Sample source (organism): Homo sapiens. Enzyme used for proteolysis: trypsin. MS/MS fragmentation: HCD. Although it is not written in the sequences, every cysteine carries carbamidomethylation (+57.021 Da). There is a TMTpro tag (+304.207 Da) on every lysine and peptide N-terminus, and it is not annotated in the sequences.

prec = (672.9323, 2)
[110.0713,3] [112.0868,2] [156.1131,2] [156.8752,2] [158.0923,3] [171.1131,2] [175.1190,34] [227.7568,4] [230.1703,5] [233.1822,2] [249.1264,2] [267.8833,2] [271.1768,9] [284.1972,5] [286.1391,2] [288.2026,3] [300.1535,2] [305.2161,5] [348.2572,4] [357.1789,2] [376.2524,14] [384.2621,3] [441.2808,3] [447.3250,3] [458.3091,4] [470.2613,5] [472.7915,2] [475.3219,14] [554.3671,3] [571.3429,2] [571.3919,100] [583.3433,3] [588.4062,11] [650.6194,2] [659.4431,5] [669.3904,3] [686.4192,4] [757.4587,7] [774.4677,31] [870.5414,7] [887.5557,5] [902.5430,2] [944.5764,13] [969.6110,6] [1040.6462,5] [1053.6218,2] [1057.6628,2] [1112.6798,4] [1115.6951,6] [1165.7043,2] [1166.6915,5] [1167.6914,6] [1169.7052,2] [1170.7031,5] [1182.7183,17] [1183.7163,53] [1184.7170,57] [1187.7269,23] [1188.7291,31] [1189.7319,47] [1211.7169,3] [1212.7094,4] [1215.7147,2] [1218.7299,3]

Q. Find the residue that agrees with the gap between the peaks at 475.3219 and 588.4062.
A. The spacing of 113.0843 matches leucine or isoleucine (L/I), whose residue mass is 113.0841.

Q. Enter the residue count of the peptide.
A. Number of residues: 10.

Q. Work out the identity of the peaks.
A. 175.1190 [y1], 288.2026 [y2], 458.3091 [y4], 571.3919 [y5], 686.4192 [y6], 757.4587 [y7], 870.5414 [y8], 969.6110 [y9], 376.2524 [b1], 475.3219 [b2], 588.4062 [b3], 659.4431 [b4], 774.4677 [b5], 887.5557 [b6], 944.5764 [b7], 1057.6628 [b8], 158.0923 [y1-NH3], 271.1768 [y2-NH3], 384.2621 [y3-NH3], 441.2808 [y4-NH3], 554.3671 [y5-NH3], 669.3904 [y6-NH3], 348.2572 [a1], 447.3250 [a2], 171.1131 [internal LG], 284.1972 [internal VIA], 286.1391 [internal DLG], 300.1535 [internal IAD], 357.1789 [internal ADLG], 112.0868 [imm(R-NH3)], 305.2161 [cleaved tag]

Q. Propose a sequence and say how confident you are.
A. AVIADLGLIR (99%)

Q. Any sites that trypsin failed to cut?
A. Zero missed sites.

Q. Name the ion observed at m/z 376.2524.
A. Assignment for m/z 376.2524: b1, i.e. the first residue (A), charge 1+.